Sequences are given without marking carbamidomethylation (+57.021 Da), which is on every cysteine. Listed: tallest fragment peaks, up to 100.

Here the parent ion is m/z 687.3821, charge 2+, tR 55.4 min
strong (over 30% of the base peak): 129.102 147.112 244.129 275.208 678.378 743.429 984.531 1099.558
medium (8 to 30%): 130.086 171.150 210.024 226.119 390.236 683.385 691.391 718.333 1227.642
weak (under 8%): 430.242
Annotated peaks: y1-H2O at 129.10, b10 at 1099.56, y2 at 275.21, y1 at 147.11, internal DK at 244.13, prec-H2O++ at 678.38, b9 at 984.53, b6 at 683.39, y3 at 390.24, b11 at 1227.64, y6 at 691.39, y1-NH3 at 130.09
Peptide candidates:
1. VRQALDMAVDKK	probable
Modified residues: none
Formula: C58H104N18O18S
Precursor error: -0.0 ppm
Backbone bonds with an ion: 4 of 11
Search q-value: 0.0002
Species: Pseudomonas putida
Measured neutral mass: 1372.750 Da
Order taken from the database: V1-D6, M7-V9

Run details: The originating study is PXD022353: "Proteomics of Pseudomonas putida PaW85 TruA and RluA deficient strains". Source organism: Pseudomonas putida KT2440. The sample: strain: PaW85 (KT2440 isogenic); material: whole cells; genotype: truA deletion; medium: M9 glucose + casamino acids; time: mid-log phase. The digesting enzyme was trypsin. Measured on LTQ Orbitrap XL.